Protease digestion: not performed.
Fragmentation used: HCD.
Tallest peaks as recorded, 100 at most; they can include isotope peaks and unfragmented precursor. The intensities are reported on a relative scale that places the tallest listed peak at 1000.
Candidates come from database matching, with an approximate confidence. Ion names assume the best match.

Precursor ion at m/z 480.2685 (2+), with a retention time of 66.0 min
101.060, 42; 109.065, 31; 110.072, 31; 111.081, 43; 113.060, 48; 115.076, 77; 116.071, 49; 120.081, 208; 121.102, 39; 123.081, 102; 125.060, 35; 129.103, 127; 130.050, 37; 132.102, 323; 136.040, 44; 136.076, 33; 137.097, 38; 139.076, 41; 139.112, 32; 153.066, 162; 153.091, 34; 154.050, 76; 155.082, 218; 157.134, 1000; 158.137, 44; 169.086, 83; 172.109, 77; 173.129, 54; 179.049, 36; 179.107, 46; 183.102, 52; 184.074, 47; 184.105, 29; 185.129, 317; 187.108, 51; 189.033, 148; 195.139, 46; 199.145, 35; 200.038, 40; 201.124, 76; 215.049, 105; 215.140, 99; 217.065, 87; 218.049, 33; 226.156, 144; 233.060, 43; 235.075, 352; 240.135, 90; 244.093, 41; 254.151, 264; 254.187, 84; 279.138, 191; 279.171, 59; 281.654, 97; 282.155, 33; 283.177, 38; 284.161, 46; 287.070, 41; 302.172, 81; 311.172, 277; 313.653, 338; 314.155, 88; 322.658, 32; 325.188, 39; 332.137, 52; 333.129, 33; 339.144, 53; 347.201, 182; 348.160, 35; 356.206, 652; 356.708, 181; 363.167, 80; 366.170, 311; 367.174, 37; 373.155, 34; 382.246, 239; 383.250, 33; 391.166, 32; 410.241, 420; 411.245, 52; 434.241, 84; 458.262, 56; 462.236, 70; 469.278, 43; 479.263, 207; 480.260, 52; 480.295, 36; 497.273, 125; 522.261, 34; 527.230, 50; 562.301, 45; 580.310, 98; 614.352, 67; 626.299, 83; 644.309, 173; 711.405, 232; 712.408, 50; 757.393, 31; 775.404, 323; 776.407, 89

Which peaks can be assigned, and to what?
132.10 → y1+
157.13 → a2+
158.14 → a2+ isotope
185.13 → b2+
215.14 → y2-CH4SO+
254.15 → int PGV
254.19 → a3+
279.14 → y2+
302.17 → y3-CH4SO+
311.17 → int PGVG
348.16 → y3-H2O+
366.17 → y3+
367.17 → y3+ isotope
391.17 → int GVSM[+15.9949]
410.24 → int PGVGV
411.25 → int PGVGV isotope
458.26 → y5-CH4SO+
497.27 → int PGVGVS
522.26 → y5+
614.35 → y7-CH4SO+
711.41 → y8-CH4SO+
712.41 → y8-CH4SO+ isotope
757.39 → y8-H2O+
775.40 → y8+
776.41 → y8+ isotope

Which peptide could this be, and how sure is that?
- ALPGVGVSM[+15.9949]L, probability 0.99

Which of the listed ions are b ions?
b2.